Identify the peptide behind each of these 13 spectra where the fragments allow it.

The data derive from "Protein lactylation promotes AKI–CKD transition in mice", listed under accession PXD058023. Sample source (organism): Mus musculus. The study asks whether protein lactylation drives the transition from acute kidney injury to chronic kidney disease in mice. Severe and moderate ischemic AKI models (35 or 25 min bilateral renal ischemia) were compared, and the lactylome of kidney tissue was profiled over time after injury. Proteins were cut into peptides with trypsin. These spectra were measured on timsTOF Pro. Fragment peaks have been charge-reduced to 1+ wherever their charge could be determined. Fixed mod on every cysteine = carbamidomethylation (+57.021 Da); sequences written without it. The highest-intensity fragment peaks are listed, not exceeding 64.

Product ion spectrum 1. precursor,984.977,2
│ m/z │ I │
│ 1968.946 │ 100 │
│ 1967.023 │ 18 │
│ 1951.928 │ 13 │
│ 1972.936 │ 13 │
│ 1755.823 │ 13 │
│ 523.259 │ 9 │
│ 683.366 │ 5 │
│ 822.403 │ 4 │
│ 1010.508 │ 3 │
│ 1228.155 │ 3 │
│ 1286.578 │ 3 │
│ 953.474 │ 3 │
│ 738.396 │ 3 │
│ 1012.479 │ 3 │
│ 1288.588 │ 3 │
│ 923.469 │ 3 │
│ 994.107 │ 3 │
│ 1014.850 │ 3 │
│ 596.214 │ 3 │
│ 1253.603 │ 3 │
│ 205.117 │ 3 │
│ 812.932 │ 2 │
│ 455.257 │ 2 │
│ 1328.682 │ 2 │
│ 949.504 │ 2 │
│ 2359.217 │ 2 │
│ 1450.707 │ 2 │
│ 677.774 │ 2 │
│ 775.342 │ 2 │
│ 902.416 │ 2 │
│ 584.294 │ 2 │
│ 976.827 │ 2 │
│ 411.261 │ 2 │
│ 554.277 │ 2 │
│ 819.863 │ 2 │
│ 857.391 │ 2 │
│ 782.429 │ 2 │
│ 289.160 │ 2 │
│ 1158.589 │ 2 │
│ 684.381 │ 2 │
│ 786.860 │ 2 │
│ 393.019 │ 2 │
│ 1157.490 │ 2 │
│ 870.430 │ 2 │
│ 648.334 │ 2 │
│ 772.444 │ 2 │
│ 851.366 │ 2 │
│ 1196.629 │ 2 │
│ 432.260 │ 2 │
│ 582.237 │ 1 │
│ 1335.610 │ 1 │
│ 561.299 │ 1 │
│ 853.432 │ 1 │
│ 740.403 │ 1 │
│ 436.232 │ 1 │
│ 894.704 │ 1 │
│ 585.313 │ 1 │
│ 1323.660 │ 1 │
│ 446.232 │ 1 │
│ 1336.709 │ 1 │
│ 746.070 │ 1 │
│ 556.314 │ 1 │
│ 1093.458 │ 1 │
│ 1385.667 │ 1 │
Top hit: NVLAGEVEM(ox)SWK(hib)SFNR
Confidence in the match: strong
Modifications: oxidation on M9 and hydroxyisobutyrylation on K12 | Measured neutral mass: 1967.939 Da | Stretches of unproven order: N1-V2, L3-G5, E8-M9, W11-K12, N15-R16
Annotated peaks: y_2 (289.160); y_3 (436.232); b_5 (455.257); y_4 (523.259); b_6 (584.294); b_7 (683.366); y_6 (923.469); y_7 (1010.508); y_9 (1286.578); y_10 (1385.667); y_14 (1755.823); prec (1968.946)

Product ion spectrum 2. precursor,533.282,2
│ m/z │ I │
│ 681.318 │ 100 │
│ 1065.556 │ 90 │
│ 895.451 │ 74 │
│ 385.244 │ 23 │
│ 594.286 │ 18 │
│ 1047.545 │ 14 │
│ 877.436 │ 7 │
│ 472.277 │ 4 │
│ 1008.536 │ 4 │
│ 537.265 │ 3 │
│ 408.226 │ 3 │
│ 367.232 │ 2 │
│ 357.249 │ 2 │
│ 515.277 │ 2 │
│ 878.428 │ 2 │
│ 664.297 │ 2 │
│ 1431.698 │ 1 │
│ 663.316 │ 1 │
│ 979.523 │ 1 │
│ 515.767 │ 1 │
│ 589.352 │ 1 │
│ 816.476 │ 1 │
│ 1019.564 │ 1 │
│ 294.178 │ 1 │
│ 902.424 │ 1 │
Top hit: GLK(hib)SGENFK
Confidence in the match: strong
Modifications: hydroxyisobutyrylation on K3 | Measured neutral mass: 1064.549 Da | Stretches of unproven order: F8-K9
Annotated peaks: y_2 (294.178); a_3 (357.249); b_3-H2O (367.232); b_3 (385.244); y_3 (408.226); b_4 (472.277); y_4 (537.265); y_5 (594.286); y_6-H2O (663.316); y_6-NH3 (664.297); y_6 (681.318); y_7-H2O (877.436); y_7-NH3 (878.428); y_7 (895.451); b_8-NH3 (902.424); y_8 (1008.536); prec (1065.556)

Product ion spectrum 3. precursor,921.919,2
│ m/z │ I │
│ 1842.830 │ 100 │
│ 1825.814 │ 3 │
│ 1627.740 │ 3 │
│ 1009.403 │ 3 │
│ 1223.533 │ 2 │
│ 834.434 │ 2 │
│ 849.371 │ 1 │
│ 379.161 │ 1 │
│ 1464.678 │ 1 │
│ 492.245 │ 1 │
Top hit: SQYLQK(hib)CSYDEHAK
Confidence in the match: weak
Measured neutral mass: 1841.823 Da
Annotated peaks: b_3 (379.161); b_4 (492.245); b_6 (834.434); y_7 (849.371); y_8 (1009.403); y_9 (1223.533); y_11 (1464.678); y_12 (1627.740); prec (1842.830)

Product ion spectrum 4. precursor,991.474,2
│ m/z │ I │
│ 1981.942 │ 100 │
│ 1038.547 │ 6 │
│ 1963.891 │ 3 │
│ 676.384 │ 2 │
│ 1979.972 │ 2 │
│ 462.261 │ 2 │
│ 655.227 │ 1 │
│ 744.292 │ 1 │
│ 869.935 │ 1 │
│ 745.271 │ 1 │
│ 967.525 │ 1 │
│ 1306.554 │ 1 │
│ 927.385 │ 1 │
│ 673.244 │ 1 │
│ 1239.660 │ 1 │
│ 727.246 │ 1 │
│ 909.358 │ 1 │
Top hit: NEGENEASLAQYK(hib)ESVK
Confidence in the match: weak
Measured neutral mass: 1980.933 Da
Annotated peaks: y_4 (462.261); b_6-H2O (655.227); b_6 (673.244); y_5 (676.384); b_7-NH3 (727.246); b_7 (744.292); y_15^2+ (869.935); b_9-NH3 (927.385); y_7 (967.525); y_8 (1038.547); b_12 (1306.554); prec (1981.942)

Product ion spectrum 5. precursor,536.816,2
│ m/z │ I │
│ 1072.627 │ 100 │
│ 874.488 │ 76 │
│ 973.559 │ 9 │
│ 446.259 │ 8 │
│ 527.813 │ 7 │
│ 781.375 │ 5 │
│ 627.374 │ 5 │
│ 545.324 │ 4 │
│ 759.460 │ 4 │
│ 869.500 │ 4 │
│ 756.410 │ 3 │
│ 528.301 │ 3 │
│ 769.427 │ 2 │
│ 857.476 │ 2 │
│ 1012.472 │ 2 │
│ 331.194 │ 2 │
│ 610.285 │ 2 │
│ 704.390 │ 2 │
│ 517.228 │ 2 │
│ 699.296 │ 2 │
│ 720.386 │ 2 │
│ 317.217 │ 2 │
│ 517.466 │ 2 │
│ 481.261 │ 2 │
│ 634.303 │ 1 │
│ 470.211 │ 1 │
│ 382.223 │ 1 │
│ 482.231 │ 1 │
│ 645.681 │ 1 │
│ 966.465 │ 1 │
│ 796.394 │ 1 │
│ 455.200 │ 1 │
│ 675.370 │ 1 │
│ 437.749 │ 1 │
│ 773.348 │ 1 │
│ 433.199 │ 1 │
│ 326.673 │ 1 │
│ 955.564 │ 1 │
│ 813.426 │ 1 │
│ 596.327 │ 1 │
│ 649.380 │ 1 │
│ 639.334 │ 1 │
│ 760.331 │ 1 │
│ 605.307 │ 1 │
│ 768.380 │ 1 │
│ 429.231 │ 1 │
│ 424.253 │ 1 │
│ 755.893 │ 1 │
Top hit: VVDK(hib)VEIGK
Confidence in the match: strong
Modifications: hydroxyisobutyrylation on K4 | Measured neutral mass: 1071.617 Da | Stretches of unproven order: G8-K9
Annotated peaks: y_3 (317.217); y_4-NH3 (429.231); y_7^2+ (437.749); y_4 (446.259); prec-H2O^2+ (527.813); b_4 (528.301); y_5 (545.324); b_5 (627.374); b_6 (756.410); y_6 (759.460); y_7-NH3 (857.476); b_7 (869.500); y_7 (874.488); y_8-H2O (955.564); y_8 (973.559); prec (1072.627)

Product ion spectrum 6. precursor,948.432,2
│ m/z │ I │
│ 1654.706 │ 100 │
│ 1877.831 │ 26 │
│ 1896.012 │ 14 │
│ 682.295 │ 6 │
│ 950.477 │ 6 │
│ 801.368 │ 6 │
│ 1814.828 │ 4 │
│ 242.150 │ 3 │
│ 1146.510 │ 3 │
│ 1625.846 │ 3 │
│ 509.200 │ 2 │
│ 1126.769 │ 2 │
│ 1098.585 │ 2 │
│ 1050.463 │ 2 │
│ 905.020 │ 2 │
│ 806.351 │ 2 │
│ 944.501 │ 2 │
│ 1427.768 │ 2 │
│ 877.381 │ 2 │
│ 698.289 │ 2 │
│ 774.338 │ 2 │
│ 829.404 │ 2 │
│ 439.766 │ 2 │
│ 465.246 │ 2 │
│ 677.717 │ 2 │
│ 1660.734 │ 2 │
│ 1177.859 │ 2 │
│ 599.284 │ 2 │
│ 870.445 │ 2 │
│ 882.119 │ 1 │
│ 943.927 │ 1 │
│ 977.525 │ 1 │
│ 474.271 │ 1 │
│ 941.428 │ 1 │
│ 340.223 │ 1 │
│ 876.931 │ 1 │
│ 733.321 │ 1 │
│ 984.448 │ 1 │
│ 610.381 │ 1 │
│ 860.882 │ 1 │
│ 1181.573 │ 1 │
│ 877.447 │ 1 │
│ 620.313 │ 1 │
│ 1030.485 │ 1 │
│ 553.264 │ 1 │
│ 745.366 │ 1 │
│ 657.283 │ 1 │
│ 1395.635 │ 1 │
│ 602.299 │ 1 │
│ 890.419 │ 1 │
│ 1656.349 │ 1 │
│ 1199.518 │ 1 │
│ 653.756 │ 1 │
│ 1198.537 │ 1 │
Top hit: not identified
Measured neutral mass: 1894.849 Da

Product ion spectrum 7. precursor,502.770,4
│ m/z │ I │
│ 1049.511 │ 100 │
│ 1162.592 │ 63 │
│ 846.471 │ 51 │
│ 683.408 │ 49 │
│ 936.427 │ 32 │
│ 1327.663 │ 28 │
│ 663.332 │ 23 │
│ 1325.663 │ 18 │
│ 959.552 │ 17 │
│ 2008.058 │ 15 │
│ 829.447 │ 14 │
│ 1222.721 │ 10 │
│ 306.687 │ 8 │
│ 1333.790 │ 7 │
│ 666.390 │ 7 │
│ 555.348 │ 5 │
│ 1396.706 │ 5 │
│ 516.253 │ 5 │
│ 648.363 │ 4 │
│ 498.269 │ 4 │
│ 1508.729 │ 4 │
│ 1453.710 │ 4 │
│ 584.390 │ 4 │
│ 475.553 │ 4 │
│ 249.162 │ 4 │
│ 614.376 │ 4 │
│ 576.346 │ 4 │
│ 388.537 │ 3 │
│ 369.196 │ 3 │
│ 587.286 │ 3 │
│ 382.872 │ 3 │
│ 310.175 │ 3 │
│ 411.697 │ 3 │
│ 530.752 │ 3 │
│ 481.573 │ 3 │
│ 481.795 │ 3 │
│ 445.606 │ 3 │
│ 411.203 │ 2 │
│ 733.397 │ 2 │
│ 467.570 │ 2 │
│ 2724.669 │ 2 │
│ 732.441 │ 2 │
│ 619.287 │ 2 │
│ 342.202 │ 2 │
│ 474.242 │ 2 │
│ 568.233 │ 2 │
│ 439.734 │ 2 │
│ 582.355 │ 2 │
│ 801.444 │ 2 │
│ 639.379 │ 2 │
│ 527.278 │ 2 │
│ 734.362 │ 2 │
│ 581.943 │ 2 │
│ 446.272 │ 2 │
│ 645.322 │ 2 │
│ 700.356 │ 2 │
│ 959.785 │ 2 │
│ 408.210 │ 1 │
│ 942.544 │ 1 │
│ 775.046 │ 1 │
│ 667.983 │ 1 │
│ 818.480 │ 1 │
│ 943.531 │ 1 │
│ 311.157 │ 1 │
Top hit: not identified
Measured neutral mass: 2007.051 Da

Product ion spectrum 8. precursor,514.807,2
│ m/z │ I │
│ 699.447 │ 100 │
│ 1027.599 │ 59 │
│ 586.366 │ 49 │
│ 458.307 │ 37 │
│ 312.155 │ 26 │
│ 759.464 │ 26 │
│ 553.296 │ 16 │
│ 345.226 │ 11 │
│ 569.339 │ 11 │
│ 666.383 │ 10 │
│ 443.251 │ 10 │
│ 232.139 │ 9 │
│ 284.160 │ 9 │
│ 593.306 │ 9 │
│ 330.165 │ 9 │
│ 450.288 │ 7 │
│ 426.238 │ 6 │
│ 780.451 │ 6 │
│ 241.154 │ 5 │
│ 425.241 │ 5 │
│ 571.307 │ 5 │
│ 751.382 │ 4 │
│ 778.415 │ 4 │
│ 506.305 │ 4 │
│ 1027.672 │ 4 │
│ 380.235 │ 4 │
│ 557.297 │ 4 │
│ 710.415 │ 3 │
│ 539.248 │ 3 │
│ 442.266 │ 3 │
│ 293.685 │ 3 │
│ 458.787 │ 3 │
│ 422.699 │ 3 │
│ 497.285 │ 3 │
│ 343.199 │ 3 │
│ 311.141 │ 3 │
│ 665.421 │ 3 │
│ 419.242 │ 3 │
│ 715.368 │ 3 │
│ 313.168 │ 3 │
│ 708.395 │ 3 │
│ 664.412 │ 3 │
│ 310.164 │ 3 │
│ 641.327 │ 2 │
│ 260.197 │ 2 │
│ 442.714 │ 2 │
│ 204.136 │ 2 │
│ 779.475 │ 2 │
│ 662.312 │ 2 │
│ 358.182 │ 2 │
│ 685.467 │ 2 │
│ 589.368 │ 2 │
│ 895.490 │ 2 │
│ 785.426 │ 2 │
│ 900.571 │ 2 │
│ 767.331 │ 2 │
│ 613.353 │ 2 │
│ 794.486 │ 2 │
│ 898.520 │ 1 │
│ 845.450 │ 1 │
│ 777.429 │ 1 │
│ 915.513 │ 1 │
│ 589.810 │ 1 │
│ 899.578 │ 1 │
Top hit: EK(lac)IQLLGR
Confidence in the match: strong
Modifications: lactylation on K2 | Measured neutral mass: 1027.599 Da | Stretches of unproven order: G7-R8
Annotated peaks: y_2 (232.139); y_5^2+ (293.685); b_2-H2O (312.155); b_2 (330.165); y_3 (345.226); b_7-NH3^2+ (419.242); b_3-H2O (425.241); int(K(lac)IQ) (442.266); b_3 (443.251); y_7^2+ (450.288); y_4 (458.307); b_4-H2O (553.296); y_5-NH3 (569.339); b_4 (571.307); y_5 (586.366); b_5-H2O (666.383); y_6 (699.447); b_6-H2O (779.475); b_6-NH3 (780.451); y_7 (899.578)

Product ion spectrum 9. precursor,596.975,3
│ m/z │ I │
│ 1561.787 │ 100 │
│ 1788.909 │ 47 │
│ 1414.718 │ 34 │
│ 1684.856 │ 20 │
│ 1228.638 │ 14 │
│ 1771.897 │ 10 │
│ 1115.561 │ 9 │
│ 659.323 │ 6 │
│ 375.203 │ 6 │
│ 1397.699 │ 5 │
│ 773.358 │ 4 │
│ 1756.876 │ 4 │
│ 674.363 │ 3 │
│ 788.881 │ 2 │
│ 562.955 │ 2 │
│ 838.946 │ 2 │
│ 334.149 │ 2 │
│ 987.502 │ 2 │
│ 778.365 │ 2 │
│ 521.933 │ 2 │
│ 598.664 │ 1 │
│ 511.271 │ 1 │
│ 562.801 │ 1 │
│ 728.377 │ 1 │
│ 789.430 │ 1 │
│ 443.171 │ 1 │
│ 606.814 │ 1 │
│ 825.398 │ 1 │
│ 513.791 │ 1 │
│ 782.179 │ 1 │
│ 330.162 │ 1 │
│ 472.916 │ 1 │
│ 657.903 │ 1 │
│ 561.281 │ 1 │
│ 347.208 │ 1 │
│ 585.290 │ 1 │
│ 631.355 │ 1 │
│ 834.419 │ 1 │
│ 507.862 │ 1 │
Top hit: NLFWIQK(hib)NPYSHR
Confidence in the match: strong
Modifications: hydroxyisobutyrylation on K7 | Measured neutral mass: 1787.903 Da | Stretches of unproven order: N1-L2, K7-N8, P9-R13
Annotated peaks: y_5^2+ (330.162); a_3 (347.208); b_3 (375.203); b_4 (561.281); y_5 (659.323); b_5 (674.363); y_7 (987.502); y_8 (1115.561); y_9 (1228.638); y_10-NH3 (1397.699); y_10 (1414.718); y_11 (1561.787); prec (1788.909)

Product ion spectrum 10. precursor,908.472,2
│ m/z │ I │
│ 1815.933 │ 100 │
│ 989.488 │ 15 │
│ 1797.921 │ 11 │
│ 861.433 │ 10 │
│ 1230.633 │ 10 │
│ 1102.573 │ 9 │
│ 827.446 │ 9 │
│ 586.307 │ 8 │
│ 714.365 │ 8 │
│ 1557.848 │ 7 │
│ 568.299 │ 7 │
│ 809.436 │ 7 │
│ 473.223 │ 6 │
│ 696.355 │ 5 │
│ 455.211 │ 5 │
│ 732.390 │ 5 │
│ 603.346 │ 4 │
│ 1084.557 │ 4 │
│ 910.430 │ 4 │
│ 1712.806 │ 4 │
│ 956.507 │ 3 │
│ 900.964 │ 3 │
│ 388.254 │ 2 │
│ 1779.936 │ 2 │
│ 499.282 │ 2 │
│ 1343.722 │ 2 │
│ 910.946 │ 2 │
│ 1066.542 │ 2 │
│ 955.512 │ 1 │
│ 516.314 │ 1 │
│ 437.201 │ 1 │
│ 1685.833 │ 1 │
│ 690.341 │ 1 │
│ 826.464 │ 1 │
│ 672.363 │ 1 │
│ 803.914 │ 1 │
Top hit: EEK(hib)LQLQEESQLQK
Confidence in the match: strong
Modifications: hydroxyisobutyrylation on K3 | Measured neutral mass: 1814.929 Da | Stretches of unproven order: L12-K14
Annotated peaks: y_3 (388.254); b_3-H2O (455.211); b_3 (473.223); y_4-NH3 (499.282); y_4 (516.314); b_4-H2O (568.299); b_4 (586.307); y_5 (603.346); y_11^2+ (672.363); b_5-H2O (696.355); b_5 (714.365); y_6 (732.390); b_6-H2O (809.436); b_6 (827.446); y_7 (861.433); b_7 (955.512); y_8 (989.488); b_8-H2O (1066.542); b_8 (1084.557); y_9 (1102.573); y_10 (1230.633); y_11 (1343.722); y_12 (1557.848); prec (1815.933)

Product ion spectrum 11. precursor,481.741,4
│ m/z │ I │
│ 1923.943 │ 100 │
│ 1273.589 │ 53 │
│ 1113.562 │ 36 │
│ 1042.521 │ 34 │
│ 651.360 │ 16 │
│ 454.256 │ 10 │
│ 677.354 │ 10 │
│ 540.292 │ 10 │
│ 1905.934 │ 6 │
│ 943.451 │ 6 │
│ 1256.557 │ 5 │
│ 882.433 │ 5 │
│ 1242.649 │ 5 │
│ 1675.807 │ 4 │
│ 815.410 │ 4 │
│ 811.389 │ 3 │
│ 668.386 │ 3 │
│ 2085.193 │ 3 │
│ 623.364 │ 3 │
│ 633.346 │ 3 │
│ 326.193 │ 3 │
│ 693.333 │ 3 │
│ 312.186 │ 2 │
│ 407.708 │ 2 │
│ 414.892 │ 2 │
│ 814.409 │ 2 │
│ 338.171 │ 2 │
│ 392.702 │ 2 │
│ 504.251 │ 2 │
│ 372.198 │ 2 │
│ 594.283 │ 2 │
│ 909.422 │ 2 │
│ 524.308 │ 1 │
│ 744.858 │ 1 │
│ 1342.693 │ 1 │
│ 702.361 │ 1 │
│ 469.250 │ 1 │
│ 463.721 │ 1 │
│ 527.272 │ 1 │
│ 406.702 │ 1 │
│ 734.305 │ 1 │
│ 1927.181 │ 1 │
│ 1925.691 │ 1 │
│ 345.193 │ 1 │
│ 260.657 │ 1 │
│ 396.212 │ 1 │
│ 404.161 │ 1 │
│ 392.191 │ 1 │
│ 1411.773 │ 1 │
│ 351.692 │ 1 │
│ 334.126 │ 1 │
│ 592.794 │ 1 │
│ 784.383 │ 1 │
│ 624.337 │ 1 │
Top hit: HLWK(hib)CAVEHHAFFR
Confidence in the match: strong
Modifications: hydroxyisobutyrylation on K4 | Measured neutral mass: 1922.935 Da | Stretches of unproven order: H1-K4, F12-R14
Annotated peaks: y_6^2+ (407.708); y_7-NH3^2+ (463.721); y_3 (469.250); y_4 (540.292); a_4 (623.364); b_4-H2O (633.346); b_4 (651.360); y_5 (677.354); b_5 (811.389); y_6 (814.409); b_6 (882.433); y_7 (943.451); y_8 (1042.521); y_9 (1113.562); y_10-NH3 (1256.557); y_10 (1273.589); prec (1923.943)

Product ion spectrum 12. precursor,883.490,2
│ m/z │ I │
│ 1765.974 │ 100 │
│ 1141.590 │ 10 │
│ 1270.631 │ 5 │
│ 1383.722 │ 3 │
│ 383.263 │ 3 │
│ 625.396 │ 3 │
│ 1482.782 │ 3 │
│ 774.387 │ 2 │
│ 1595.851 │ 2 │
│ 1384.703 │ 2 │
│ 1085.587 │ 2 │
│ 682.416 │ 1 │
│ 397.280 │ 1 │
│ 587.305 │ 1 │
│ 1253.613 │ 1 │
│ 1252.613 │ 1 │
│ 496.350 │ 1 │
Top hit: GLLVLEGPK(hib)WFQHR
Confidence in the match: strong
Modifications: hydroxyisobutyrylation on K9 | Measured neutral mass: 1764.965 Da | Stretches of unproven order: G1-L2, P8-W10, F11-R14
Annotated peaks: b_4 (383.263); b_5 (496.350); y_4 (587.305); b_6 (625.396); b_7 (682.416); y_8 (1141.590); y_9-H2O (1252.613); y_9-NH3 (1253.613); y_9 (1270.631); y_10 (1383.722); y_11 (1482.782); y_12 (1595.851); prec (1765.974)

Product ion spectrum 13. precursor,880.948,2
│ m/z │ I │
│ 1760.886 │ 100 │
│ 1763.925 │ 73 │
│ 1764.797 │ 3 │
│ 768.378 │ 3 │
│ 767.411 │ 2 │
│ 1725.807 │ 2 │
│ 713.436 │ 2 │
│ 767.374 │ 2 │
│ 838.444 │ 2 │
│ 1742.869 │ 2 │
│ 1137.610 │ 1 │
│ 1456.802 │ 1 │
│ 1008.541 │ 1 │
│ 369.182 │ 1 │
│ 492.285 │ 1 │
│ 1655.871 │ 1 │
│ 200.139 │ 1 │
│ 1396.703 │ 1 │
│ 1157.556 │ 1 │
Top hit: LNHQMEGLAFQMK(hib)K
Confidence in the match: very weak
Other contenders: LNHQMEGLAFQMKK(hib) (very weak)
Measured neutral mass: 1759.881 Da
Annotated peaks for the leading candidate: a_2 (200.139); y_3 (492.285); y_12^2+ (767.374); y_5 (767.411); y_6 (838.444); y_8 (1008.541); y_9 (1137.610); y_11 (1396.703); prec (1760.886)